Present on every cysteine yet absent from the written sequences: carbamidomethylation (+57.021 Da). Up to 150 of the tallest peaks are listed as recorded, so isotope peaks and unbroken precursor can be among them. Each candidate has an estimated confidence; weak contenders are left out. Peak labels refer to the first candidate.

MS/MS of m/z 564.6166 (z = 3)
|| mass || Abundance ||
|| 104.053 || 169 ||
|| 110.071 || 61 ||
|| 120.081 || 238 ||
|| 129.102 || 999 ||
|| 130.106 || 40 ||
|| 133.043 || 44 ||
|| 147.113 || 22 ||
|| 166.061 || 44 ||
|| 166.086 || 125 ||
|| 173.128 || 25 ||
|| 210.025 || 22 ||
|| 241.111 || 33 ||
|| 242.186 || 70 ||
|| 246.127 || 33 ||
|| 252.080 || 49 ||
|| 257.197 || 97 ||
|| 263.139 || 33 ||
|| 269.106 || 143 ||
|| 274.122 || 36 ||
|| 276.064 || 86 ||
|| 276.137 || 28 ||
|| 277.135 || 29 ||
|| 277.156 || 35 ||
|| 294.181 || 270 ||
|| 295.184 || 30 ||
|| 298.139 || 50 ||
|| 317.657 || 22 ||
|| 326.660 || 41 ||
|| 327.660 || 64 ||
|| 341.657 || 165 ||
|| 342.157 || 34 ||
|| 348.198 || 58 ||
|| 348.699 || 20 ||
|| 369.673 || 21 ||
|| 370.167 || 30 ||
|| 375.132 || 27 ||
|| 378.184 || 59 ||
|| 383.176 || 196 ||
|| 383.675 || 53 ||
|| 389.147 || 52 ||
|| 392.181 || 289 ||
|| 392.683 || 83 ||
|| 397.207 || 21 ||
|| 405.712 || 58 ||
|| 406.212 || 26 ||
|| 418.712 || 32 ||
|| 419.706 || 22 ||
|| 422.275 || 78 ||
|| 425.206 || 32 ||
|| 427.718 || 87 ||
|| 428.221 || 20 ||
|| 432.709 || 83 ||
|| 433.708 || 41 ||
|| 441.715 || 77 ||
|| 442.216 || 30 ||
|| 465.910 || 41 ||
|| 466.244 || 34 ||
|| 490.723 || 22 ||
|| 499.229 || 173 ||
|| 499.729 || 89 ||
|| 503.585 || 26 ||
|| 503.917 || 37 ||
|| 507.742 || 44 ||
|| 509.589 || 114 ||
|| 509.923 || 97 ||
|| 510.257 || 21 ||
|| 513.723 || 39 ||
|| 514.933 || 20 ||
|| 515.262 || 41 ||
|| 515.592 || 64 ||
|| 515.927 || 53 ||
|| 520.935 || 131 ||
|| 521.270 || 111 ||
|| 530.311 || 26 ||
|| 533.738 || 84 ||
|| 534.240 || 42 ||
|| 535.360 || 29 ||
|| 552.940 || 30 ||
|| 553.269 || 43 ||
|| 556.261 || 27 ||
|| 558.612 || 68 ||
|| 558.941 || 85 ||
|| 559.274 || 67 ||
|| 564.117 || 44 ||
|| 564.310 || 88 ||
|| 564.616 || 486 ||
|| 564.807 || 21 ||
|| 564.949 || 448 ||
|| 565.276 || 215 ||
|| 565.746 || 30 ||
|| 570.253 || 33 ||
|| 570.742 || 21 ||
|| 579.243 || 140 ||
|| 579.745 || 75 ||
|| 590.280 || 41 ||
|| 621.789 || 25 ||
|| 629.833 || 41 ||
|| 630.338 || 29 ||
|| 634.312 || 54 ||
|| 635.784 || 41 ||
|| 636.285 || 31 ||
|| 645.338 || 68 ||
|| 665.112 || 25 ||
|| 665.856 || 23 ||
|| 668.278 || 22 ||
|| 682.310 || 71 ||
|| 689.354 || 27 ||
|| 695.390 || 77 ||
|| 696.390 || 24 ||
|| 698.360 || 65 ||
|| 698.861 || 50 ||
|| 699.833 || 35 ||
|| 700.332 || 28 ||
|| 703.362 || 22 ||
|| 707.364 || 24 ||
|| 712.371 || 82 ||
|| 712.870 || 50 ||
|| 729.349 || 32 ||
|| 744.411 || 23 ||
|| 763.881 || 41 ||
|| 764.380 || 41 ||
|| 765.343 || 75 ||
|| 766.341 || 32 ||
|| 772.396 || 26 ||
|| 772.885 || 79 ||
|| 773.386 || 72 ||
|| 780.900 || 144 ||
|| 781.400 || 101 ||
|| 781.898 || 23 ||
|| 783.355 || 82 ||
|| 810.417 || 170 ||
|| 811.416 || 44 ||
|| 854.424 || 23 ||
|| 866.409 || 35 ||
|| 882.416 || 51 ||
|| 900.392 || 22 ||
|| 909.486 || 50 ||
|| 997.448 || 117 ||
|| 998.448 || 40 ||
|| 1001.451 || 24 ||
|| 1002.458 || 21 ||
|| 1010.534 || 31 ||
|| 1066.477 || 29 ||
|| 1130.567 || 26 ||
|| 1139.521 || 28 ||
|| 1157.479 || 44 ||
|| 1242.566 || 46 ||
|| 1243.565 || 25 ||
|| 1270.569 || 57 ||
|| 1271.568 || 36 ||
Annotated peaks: 104.053 immonium M, 110.071 immonium H, 120.081 immonium F, 133.043 immonium C(cam), 166.086 y1, 241.111 a2, 242.186 int. LK, 246.127 int. CL-CO, 257.197 int. KK, 269.106 b2, 274.122 int. CL, 276.064 int. DC, 277.135 b4^2+, 277.156 y2-NH3, 294.181 y2, 295.184 y2 isotope, 341.657 b5^2+, 342.157 b5^2+ isotope, 348.198 y5^2+, 348.699 y5^2+ isotope, 375.132 int. VDC, 383.176 b6-H2O^2+, 383.675 b6-H2O^2+ isotope, 389.147 int. DCL, 392.181 b6^2+, 392.683 b6^2+ isotope, 405.712 y6^2+, 406.212 y6^2+ isotope, 422.275 y3, 425.206 b3, 432.709 b7-H2O^2+, 441.715 b7^2+, 442.216 b7^2+ isotope, 499.229 b8^2+, 499.729 b8^2+ isotope, 520.935 y12^3+, 521.270 y12^3+ isotope, 530.311 int. CLKK, 535.360 y4, 553.269 b4, 558.612 p-H2O^3+, 558.941 p-NH3^3+, 559.274 p-NH3^3+ isotope, 564.616 p^3+, 564.949 p^3+ isotope, 579.243 b9^2+, 579.745 b9^2+ isotope, 635.784 b10^2+, 636.285 b10^2+ isotope, 682.310 b5, 695.390 y5, 696.390 y5 isotope, 699.833 b11^2+, 700.332 b11^2+ isotope, 703.362 y11-H2O^2+, 712.371 y11^2+, 712.870 y11^2+ isotope, 763.881 b12^2+, 764.380 b12^2+ isotope, 765.343 b6-H2O, 766.341 b6-H2O isotope, 780.900 y12^2+, 781.400 y12^2+ isotope, 781.898 y12^2+ 2nd isotope, 783.355 b6, 810.417 y6, 811.416 y6 isotope, 854.424 a7, 882.416 b7, 909.486 y7, 997.448 b8, 998.448 b8 isotope, 1010.534 y8, 1157.479 b9, 1242.566 a10, 1243.565 a10 isotope, 1270.569 b10, 1271.568 b10 isotope
Best candidate: MHRQETVDCLKKF (very strong)
Mods: only the fixed ones | Chemical formula: C72H118N22O21S2 | Theoretical neutral mass: 1690.8283 Da | Error: -0.2 ppm | Matched intensity: 62% | Cleavages seen: 12 of 12 | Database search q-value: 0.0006 | Measured neutral mass: 1690.828 Da | Peptide ends: one end was not made by the enzyme | Residues whose order the peaks leave open: none

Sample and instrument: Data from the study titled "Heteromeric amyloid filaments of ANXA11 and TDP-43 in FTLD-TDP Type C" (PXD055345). Species: Homo sapiens. The proteins underwent chymotrypsin digestion. Setup: Q Exactive Plus, HCD.